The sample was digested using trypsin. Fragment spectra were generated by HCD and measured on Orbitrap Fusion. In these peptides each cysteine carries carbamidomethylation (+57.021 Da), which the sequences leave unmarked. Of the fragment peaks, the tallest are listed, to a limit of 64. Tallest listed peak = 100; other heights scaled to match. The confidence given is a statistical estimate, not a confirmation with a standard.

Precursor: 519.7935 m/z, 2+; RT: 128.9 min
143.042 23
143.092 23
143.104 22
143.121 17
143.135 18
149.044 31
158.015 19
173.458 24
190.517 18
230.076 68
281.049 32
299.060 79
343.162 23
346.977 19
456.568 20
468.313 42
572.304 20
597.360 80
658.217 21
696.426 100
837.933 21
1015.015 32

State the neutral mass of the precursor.
Computed: 1037.572 Da. Method: (m/z − 1.00728) × 2.

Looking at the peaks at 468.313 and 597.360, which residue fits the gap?
The gap is 129.047, which matches glutamate (E), residue mass 129.043.

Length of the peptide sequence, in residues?
9 residues long.

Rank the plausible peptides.
  DNIVEGIIR(+10.01) (99%)

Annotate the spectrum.
230.08 -> b2; 343.16 -> b3; 468.31 -> y4; 597.36 -> y5; 696.43 -> y6

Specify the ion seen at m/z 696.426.
The signal at m/z 696.426 is annotated y6: the last 6 residues (VEGIIR), charge 1+.